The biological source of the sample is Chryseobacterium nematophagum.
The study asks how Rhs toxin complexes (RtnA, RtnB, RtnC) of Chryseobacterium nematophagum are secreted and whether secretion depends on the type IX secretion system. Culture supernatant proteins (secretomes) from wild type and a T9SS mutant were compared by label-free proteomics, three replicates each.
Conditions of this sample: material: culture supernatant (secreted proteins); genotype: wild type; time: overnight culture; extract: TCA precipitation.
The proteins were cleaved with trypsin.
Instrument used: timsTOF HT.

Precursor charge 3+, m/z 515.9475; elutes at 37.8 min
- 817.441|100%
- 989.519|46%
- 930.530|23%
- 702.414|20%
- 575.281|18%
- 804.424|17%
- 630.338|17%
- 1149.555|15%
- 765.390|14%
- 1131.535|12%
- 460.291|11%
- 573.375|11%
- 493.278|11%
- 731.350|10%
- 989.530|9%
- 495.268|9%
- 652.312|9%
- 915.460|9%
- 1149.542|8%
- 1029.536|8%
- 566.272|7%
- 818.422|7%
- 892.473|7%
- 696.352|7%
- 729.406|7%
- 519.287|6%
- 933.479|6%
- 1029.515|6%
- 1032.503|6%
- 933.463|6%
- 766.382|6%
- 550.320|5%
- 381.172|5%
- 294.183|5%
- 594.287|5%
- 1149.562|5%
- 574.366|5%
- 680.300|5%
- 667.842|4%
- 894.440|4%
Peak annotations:
| m/z | ion |
|---|---|
| 294.183 | y2 |
| 493.278 | y4 |
| 495.268 | y8++ |
| 575.281 | y9++ |
| 630.338 | y5 |
| 696.352 | PYVHAQ internal |
| 729.406 | y6 |
| 817.441 | b7 |
| 892.473 | y7 |
| 989.519 | y8 |
| 1149.555 | y9 |
Ranked matches:
1. IVALC[Carbamidomethyl]PYVHAQFK	0.99
Precursor mass error: +2.1 ppm
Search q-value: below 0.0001
Order not fixed by the main ion series: I1-L4, A10-Q11, F12-K13
Another precursor seems to contribute: VLDELTLAR, charge 2, m/z 515.30; its peaks: y4 460.291, y5 573.375, y6 702.414, y8 930.530